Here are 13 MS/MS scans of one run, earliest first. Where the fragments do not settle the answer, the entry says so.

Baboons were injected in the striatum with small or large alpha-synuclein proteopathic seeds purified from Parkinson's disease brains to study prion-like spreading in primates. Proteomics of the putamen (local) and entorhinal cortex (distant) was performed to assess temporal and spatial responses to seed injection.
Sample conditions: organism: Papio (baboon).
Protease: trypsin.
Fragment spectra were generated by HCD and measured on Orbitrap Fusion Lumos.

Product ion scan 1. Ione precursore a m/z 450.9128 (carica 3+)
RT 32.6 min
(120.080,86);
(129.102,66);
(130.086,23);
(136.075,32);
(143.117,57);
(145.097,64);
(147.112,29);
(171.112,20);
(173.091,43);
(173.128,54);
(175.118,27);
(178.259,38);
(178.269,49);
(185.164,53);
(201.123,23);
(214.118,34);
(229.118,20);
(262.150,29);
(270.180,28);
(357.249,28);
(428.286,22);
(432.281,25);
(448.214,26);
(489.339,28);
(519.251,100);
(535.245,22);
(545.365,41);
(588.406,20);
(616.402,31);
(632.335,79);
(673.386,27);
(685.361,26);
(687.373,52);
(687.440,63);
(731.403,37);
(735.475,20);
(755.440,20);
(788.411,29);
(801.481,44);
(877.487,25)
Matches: unidentified

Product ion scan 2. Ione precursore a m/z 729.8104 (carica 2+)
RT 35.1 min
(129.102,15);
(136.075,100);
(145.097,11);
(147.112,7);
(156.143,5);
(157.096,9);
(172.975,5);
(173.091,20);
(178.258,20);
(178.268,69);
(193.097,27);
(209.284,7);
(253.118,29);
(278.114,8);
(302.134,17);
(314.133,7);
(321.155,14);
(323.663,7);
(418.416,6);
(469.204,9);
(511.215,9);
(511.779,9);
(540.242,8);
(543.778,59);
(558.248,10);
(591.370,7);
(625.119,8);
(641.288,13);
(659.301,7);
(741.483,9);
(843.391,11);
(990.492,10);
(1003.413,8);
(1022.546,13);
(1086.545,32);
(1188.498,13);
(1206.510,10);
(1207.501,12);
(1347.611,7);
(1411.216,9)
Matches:
1. GVGSN(deam)AATSQM(ox)AGGYA (confidence 0.60)
Peak assignments:
(129.102,15) a2;
(136.075,100) Y immonium;
(145.097,11) none;
(147.112,7) none;
(156.143,5) none;
(157.096,9) b2;
(172.975,5) none;
(173.091,20) none;
(178.258,20) none;
(178.268,69) none;
(193.097,27) none;
(209.284,7) none;
(253.118,29) y2;
(278.114,8) internal GGY;
(302.134,17) none;
(314.133,7) none;
(321.155,14) none;
(323.663,7) none;
(418.416,6) none;
(469.204,9) b6-H2O;
(511.215,9) none;
(511.779,9) none;
(540.242,8) b7-H2O;
(543.778,59) none;
(558.248,10) b7;
(591.370,7) none;
(625.119,8) none;
(641.288,13) b8-H2O;
(659.301,7) b8;
(741.483,9) none;
(843.391,11) none;
(990.492,10) none;
(1003.413,8) b11-H2O;
(1022.546,13) none;
(1086.545,32) none;
(1188.498,13) b14-H2O;
(1206.510,10) b14;
(1207.501,12) none;
(1347.611,7) none;
(1411.216,9) none

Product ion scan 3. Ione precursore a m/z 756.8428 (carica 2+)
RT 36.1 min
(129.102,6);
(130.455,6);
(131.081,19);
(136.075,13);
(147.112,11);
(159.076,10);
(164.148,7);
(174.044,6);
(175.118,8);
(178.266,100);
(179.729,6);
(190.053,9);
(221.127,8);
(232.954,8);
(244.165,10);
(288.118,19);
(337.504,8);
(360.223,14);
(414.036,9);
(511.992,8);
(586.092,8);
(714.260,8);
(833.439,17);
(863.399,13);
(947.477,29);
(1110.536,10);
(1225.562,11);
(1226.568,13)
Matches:
1. SAEDYNSSN(deam)ALNVK (confidence 0.85)
Modifications: deamidation on N9
Peak assignments:
(129.102,6) y1-H2O;
(130.455,6) none;
(131.081,19) a2;
(136.075,13) Y immonium;
(147.112,11) y1;
(159.076,10) b2;
(164.148,7) none;
(174.044,6) none;
(175.118,8) none;
(178.266,100) none;
(179.729,6) none;
(190.053,9) none;
(221.127,8) none;
(232.954,8) none;
(244.165,10) none;
(288.118,19) b3;
(337.504,8) none;
(360.223,14) y3;
(414.036,9) none;
(511.992,8) none;
(586.092,8) none;
(714.260,8) none;
(833.439,17) y8;
(863.399,13) none;
(947.477,29) y9;
(1110.536,10) y10;
(1225.562,11) y11;
(1226.568,13) y11 M+1

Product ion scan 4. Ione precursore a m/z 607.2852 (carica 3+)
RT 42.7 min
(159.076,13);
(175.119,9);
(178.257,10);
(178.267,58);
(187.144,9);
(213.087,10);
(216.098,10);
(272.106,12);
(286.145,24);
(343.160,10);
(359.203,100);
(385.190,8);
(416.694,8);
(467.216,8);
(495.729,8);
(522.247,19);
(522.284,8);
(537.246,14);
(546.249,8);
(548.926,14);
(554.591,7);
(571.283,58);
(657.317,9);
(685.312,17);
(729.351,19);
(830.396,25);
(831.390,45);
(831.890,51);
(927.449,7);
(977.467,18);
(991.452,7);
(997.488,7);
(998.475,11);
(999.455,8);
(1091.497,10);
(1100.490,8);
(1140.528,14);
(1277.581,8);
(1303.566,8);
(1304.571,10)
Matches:
1. SAPC(pam)IHYFTGTPDPSR (confidence 0.70)
Peak assignments:
(159.076,13) b2;
(175.119,9) y1;
(178.257,10) none;
(178.267,58) none;
(187.144,9) none;
(213.087,10) internal PD;
(216.098,10) none;
(272.106,12) internal PC(pam);
(286.145,24) y5++;
(343.160,10) none;
(359.203,100) y3;
(385.190,8) internal PC(pam)I;
(416.694,8) none;
(467.216,8) none;
(495.729,8) b8++;
(522.247,19) y13+++;
(522.284,8) none;
(537.246,14) b9-H2O++;
(546.249,8) b9++;
(548.926,14) none;
(554.591,7) y14+++;
(571.283,58) y5;
(657.317,9) none;
(685.312,17) internal PC(pam)IHY;
(729.351,19) y7;
(830.396,25) y8;
(831.390,45) y14++;
(831.890,51) y14++ M+1;
(927.449,7) none;
(977.467,18) y9;
(991.452,7) none;
(997.488,7) none;
(998.475,11) none;
(999.455,8) none;
(1091.497,10) b9;
(1100.490,8) none;
(1140.528,14) y10;
(1277.581,8) y11;
(1303.566,8) none;
(1304.571,10) none

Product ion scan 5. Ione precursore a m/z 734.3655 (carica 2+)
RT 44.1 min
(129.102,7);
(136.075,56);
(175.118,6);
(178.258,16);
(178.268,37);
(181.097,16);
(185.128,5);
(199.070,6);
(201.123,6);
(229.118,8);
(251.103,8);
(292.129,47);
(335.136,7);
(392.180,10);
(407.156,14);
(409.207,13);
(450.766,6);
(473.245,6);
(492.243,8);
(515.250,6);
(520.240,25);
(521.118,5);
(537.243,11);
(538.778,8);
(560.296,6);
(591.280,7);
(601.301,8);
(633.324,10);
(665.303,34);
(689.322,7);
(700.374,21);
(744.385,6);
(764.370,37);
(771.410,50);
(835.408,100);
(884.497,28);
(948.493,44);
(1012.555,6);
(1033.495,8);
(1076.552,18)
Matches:
1. LDYQIAVQNM(ox)TR (confidence 0.75)
Peak assignments:
(129.102,7) none;
(136.075,56) Y immonium;
(175.118,6) y1;
(178.258,16) none;
(178.268,37) none;
(181.097,16) none;
(185.128,5) internal IA;
(199.070,6) none;
(201.123,6) a2;
(229.118,8) b2;
(251.103,8) none;
(292.129,47) internal YQ;
(335.136,7) none;
(392.180,10) b3;
(407.156,14) internal DYQ;
(409.207,13) none;
(450.766,6) none;
(473.245,6) y4-CH4SO;
(492.243,8) a4;
(515.250,6) none;
(520.240,25) b4;
(521.118,5) none;
(537.243,11) y4;
(538.778,8) y9++;
(560.296,6) none;
(591.280,7) none;
(601.301,8) y5-CH4SO;
(633.324,10) b5;
(665.303,34) y5;
(689.322,7) none;
(700.374,21) y6-CH4SO;
(744.385,6) none;
(764.370,37) y6;
(771.410,50) y7-CH4SO;
(835.408,100) y7;
(884.497,28) y8-CH4SO;
(948.493,44) y8;
(1012.555,6) y9-CH4SO;
(1033.495,8) none;
(1076.552,18) y9

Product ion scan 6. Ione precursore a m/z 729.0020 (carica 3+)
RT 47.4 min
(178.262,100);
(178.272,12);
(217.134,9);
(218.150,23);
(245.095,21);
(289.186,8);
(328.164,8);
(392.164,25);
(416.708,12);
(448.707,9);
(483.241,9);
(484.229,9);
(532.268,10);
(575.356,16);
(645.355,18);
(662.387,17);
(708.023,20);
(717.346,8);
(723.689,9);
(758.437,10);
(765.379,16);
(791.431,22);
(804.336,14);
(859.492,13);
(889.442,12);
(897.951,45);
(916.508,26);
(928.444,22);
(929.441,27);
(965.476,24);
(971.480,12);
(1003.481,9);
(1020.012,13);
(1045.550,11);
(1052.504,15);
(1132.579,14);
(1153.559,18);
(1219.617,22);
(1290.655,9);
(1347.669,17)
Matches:
1. ATGEESTQVETSC(pam)ESPFLAK (confidence 0.40)
Peak assignments:
(178.262,100) none;
(178.272,12) none;
(217.134,9) none;
(218.150,23) y2;
(245.095,21) none;
(289.186,8) none;
(328.164,8) none;
(392.164,25) none;
(416.708,12) none;
(448.707,9) none;
(483.241,9) y8++;
(484.229,9) none;
(532.268,10) none;
(575.356,16) y5;
(645.355,18) y6-NH3;
(662.387,17) y6;
(708.023,20) none;
(717.346,8) none;
(723.689,9) none;
(758.437,10) none;
(765.379,16) none;
(791.431,22) y7;
(804.336,14) b8;
(859.492,13) none;
(889.442,12) none;
(897.951,45) none;
(916.508,26) none;
(928.444,22) none;
(929.441,27) none;
(965.476,24) y8;
(971.480,12) none;
(1003.481,9) none;
(1020.012,13) none;
(1045.550,11) none;
(1052.504,15) y9;
(1132.579,14) none;
(1153.559,18) y10;
(1219.617,22) none;
(1290.655,9) none;
(1347.669,17) none

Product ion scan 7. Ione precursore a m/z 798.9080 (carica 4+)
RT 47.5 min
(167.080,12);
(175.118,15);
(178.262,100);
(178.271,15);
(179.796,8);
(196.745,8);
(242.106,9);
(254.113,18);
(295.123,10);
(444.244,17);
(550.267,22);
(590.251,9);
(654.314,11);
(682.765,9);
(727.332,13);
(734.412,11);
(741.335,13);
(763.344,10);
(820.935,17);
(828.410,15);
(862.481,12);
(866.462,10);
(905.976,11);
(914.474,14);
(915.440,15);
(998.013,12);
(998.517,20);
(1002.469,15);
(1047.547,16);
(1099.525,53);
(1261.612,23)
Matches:
1. ADPALLN(deam)NHSNLKPAPTAPAVPSSPDATPEAK (confidence 0.20)
2. ADPALLNN(deam)HSNLKPAPTAPAVPSSPDATPEAK (confidence 0.20)
3. ADPALLNNHSN(deam)LKPAPTAPAVPSSPDATPEAK (confidence 0.15)
Peak assignments under the best match:
(167.080,12) none;
(175.118,15) none;
(178.262,100) none;
(178.271,15) none;
(179.796,8) none;
(196.745,8) none;
(242.106,9) none;
(254.113,18) none;
(295.123,10) none;
(444.244,17) y4;
(550.267,22) y11++;
(590.251,9) none;
(654.314,11) none;
(682.765,9) none;
(727.332,13) none;
(734.412,11) none;
(741.335,13) none;
(763.344,10) none;
(820.935,17) none;
(828.410,15) y8;
(862.481,12) none;
(866.462,10) none;
(905.976,11) none;
(914.474,14) none;
(915.440,15) y9;
(998.013,12) b20++;
(998.517,20) b20++ M+1;
(1002.469,15) y10;
(1047.547,16) b21++;
(1099.525,53) y11;
(1261.612,23) b12

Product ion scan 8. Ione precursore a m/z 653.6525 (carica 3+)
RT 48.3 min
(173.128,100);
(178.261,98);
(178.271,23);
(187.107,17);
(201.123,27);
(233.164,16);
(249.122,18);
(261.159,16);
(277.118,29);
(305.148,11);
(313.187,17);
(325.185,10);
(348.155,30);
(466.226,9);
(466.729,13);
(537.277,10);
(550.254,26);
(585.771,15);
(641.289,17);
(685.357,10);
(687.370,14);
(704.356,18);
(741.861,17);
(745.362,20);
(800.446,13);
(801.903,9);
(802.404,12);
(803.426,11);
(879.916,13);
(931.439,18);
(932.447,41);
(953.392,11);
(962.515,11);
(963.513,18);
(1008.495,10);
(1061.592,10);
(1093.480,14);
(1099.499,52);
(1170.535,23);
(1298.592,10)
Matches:
1. TVFEALQAPAC(cam)HE(me)NMVK (confidence 0.35)
Peak assignments:
(173.128,100) a2;
(178.261,98) none;
(178.271,23) none;
(187.107,17) none;
(201.123,27) b2;
(233.164,16) none;
(249.122,18) none;
(261.159,16) none;
(277.118,29) none;
(305.148,11) none;
(313.187,17) internal ALQ;
(325.185,10) none;
(348.155,30) internal FEA;
(466.226,9) none;
(466.729,13) none;
(537.277,10) none;
(550.254,26) y9++;
(585.771,15) y10++;
(641.289,17) y11-NH3++;
(685.357,10) none;
(687.370,14) none;
(704.356,18) none;
(741.861,17) y13++;
(745.362,20) none;
(800.446,13) none;
(801.903,9) none;
(802.404,12) none;
(803.426,11) none;
(879.916,13) y15++;
(931.439,18) none;
(932.447,41) none;
(953.392,11) none;
(962.515,11) none;
(963.513,18) none;
(1008.495,10) none;
(1061.592,10) none;
(1093.480,14) none;
(1099.499,52) y9;
(1170.535,23) y10;
(1298.592,10) y11

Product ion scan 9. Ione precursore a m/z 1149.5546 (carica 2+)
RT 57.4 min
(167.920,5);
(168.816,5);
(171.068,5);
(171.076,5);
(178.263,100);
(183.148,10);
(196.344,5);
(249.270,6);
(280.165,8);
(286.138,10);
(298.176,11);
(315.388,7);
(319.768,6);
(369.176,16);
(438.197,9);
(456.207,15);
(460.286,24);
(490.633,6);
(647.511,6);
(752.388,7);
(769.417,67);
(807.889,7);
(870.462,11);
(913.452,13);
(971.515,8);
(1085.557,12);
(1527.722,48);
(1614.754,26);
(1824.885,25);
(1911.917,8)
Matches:
1. DVATSPISPTEN(deam)NTTPPDALTR (confidence 0.85)
Modifications: deamidation on N12
Peak assignments:
(167.920,5) none;
(168.816,5) none;
(171.068,5) none;
(171.076,5) none;
(178.263,100) none;
(183.148,10) none;
(196.344,5) none;
(249.270,6) none;
(280.165,8) internal SPI-H2O;
(286.138,10) b3;
(298.176,11) internal SPI;
(315.388,7) none;
(319.768,6) none;
(369.176,16) b4-H2O;
(438.197,9) none;
(456.207,15) b5-H2O;
(460.286,24) y4;
(490.633,6) none;
(647.511,6) none;
(752.388,7) y7-NH3;
(769.417,67) y7;
(807.889,7) y15++;
(870.462,11) y8;
(913.452,13) none;
(971.515,8) y9;
(1085.557,12) y10;
(1527.722,48) y14;
(1614.754,26) y15;
(1824.885,25) y17;
(1911.917,8) y18

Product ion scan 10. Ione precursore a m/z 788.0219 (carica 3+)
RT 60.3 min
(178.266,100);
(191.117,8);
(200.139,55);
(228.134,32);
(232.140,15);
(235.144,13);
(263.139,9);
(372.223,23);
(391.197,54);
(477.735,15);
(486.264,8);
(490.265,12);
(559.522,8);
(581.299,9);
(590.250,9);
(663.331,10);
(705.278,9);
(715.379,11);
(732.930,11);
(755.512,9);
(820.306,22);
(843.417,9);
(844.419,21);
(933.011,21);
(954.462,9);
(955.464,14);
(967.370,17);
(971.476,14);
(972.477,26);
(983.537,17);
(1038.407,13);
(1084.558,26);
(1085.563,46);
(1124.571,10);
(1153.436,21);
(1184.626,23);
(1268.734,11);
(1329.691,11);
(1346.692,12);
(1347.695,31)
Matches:
1. APAKPPGSGFDLADAFDDQDN(deam)GR (confidence 0.90)
Modifications: deamidation on N21
Peak assignments:
(178.266,100) none;
(191.117,8) none;
(200.139,55) none;
(228.134,32) none;
(232.140,15) y2;
(235.144,13) none;
(263.139,9) none;
(372.223,23) none;
(391.197,54) none;
(477.735,15) none;
(486.264,8) none;
(490.265,12) none;
(559.522,8) none;
(581.299,9) none;
(590.250,9) y5;
(663.331,10) none;
(705.278,9) y6;
(715.379,11) none;
(732.930,11) none;
(755.512,9) none;
(820.306,22) y7;
(843.417,9) none;
(844.419,21) none;
(933.011,21) none;
(954.462,9) none;
(955.464,14) none;
(967.370,17) y8;
(971.476,14) none;
(972.477,26) none;
(983.537,17) none;
(1038.407,13) y9;
(1084.558,26) none;
(1085.563,46) none;
(1124.571,10) none;
(1153.436,21) y10;
(1184.626,23) none;
(1268.734,11) none;
(1329.691,11) none;
(1346.692,12) none;
(1347.695,31) none

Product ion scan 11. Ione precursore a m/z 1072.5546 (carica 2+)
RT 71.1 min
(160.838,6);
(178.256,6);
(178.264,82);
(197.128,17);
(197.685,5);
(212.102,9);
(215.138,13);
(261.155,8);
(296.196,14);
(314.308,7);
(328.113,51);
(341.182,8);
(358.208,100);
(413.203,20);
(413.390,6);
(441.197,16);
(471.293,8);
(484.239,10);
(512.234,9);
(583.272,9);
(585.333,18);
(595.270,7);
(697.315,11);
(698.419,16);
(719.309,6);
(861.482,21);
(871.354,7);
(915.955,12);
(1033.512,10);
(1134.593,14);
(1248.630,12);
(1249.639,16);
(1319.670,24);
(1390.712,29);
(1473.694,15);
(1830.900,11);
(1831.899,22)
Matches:
1. LTVPDDIAANC(pam)VYLNIPNK (confidence 0.75)
Peak assignments:
(160.838,6) none;
(178.256,6) none;
(178.264,82) none;
(197.128,17) b2-H2O;
(197.685,5) none;
(212.102,9) internal PN;
(215.138,13) b2;
(261.155,8) y2;
(296.196,14) b3-H2O;
(314.308,7) none;
(328.113,51) internal PDD;
(341.182,8) y3-NH3;
(358.208,100) y3;
(413.203,20) internal TVPD;
(413.390,6) none;
(441.197,16) internal PDDI;
(471.293,8) y4;
(484.239,10) none;
(512.234,9) internal PDDIA;
(583.272,9) internal PDDIAA;
(585.333,18) y5;
(595.270,7) none;
(697.315,11) none;
(698.419,16) y6;
(719.309,6) none;
(861.482,21) y7;
(871.354,7) none;
(915.955,12) y16++;
(1033.512,10) none;
(1134.593,14) y9;
(1248.630,12) y10;
(1249.639,16) y10 M+1;
(1319.670,24) y11;
(1390.712,29) y12;
(1473.694,15) none;
(1830.900,11) y16;
(1831.899,22) y16 M+1

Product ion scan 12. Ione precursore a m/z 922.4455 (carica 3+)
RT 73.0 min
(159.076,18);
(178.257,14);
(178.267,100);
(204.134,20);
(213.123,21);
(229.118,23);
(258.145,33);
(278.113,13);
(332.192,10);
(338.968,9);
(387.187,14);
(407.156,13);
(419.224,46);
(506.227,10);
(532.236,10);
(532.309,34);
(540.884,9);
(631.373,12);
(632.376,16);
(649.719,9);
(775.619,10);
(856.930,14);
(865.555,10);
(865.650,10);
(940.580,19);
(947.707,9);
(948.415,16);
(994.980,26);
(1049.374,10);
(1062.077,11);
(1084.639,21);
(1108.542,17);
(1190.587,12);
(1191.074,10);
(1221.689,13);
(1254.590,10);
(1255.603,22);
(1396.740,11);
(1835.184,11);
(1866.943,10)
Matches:
1. SAVEYNIFEGME(me)C(cam)HGSPLVVISQGK (confidence 0.75)
2. SAVEYNIFE(me)GMEC(cam)HGSPLVVISQGK (confidence 0.10)
Peak assignments under the best match:
(159.076,18) b2;
(178.257,14) none;
(178.267,100) none;
(204.134,20) y2;
(213.123,21) none;
(229.118,23) internal VE;
(258.145,33) b3;
(278.113,13) internal YN;
(332.192,10) y3;
(338.968,9) none;
(387.187,14) b4;
(407.156,13) internal EYN;
(419.224,46) y4;
(506.227,10) internal VEYN;
(532.236,10) b5-H2O;
(532.309,34) y5;
(540.884,9) none;
(631.373,12) y6;
(632.376,16) none;
(649.719,9) none;
(775.619,10) none;
(856.930,14) y16++;
(865.555,10) none;
(865.650,10) none;
(940.580,19) y9;
(947.707,9) none;
(948.415,16) none;
(994.980,26) y18++;
(1049.374,10) none;
(1062.077,11) none;
(1084.639,21) y11;
(1108.542,17) y20++;
(1190.587,12) none;
(1191.074,10) none;
(1221.689,13) y12;
(1254.590,10) y22++;
(1255.603,22) none;
(1396.740,11) none;
(1835.184,11) none;
(1866.943,10) none

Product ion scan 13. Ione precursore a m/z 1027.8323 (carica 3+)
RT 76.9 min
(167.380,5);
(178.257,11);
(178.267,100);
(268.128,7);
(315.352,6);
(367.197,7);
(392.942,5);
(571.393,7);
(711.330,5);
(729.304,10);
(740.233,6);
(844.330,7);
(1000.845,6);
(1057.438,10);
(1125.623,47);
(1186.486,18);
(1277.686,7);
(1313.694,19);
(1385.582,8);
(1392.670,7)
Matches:
1. DPSSNDIN(deam)GGVEPTPSTVSTPSPSADLLGLR (confidence 0.55)
Peak assignments:
(167.380,5) none;
(178.257,11) none;
(178.267,100) none;
(268.128,7) none;
(315.352,6) none;
(367.197,7) none;
(392.942,5) none;
(571.393,7) y5;
(711.330,5) none;
(729.304,10) b7;
(740.233,6) none;
(844.330,7) b8;
(1000.845,6) none;
(1057.438,10) b11;
(1125.623,47) y11;
(1186.486,18) b12;
(1277.686,7) none;
(1313.694,19) y13;
(1385.582,8) none;
(1392.670,7) none